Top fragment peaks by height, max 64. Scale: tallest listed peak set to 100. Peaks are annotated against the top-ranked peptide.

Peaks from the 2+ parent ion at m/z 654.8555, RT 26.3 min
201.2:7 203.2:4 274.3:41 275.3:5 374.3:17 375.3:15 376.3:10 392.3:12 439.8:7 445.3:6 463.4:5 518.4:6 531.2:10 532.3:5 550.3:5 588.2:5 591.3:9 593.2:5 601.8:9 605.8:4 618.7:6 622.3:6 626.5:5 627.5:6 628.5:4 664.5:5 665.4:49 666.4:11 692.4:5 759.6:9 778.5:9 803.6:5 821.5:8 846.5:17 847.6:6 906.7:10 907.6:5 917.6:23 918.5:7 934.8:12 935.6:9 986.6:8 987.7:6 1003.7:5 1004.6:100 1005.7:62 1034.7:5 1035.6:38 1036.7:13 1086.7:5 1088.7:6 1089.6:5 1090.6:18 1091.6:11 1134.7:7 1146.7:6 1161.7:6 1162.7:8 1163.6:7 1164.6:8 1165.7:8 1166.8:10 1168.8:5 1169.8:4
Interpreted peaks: y2 +VR = 274.3, y6 = 759.6, y7 +S = 846.5, y8 +A = 917.6, b1 +(+304.21)-S = 392.3, b2 +A = 463.4, b3 +S = 550.3, b4 +D = 665.4, b5 +L = 778.5, b6 +Q = 906.7, b7 +E = 1035.6, b8 +V = 1134.7, y5-H2O = 626.5, y5-NH3 = 627.5, b2-H2O = 445.3, b4 iso1 = 666.4, y7 iso1 = 847.6, b6 iso1 = 907.6, y8 iso1 = 918.5, b7 iso1 = 1036.7
Interpretation: (+304.21)-SASDLQEVR
Confidence: high
Lower-ranked matches: nothing close
Modified residues: an iTRAQ 8-plex tag on the N-terminus
Chemical formula: C47[13C]7H93N16[15N]O20
Calculated mass: 1307.6988 Da
Error: -1.8 ppm
Share of listed intensity explained: 38%
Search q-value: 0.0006
Precursor neutral mass: 1307.696 Da
Residues whose order the peaks leave open: none

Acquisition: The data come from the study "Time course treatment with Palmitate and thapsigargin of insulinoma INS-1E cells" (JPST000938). The sample was taken from Rattus rattus. Proteins were digested with trypsin. Measured on LTQ Orbitrap Velos (CID). Fragment tolerance: 0.5 m/z.